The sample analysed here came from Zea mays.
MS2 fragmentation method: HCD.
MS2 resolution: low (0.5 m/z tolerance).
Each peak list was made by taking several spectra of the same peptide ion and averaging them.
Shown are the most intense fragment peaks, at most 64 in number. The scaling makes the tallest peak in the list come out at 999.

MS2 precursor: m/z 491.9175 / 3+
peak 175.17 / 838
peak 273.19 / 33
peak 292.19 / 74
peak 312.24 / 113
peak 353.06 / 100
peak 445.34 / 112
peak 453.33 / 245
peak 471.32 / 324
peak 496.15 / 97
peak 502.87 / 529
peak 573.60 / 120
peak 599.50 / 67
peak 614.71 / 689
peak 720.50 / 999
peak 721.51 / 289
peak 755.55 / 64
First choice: EVQIM(ox)HHLTGHR
Certainty: probable
Formula: C62H100N22O18S
Calculated mass: 1472.7307 Da
Explained intensity: 66%
Bonds covered: 3 of 11
Assigned peaks: 175.17 is y1, 312.24 is y2, 453.33 is b4-NH3 or y4-NH3, 502.87 is y8++ or b8++, 599.50 is b5-H2O, 720.50 is y6, 721.51 is y6 isotope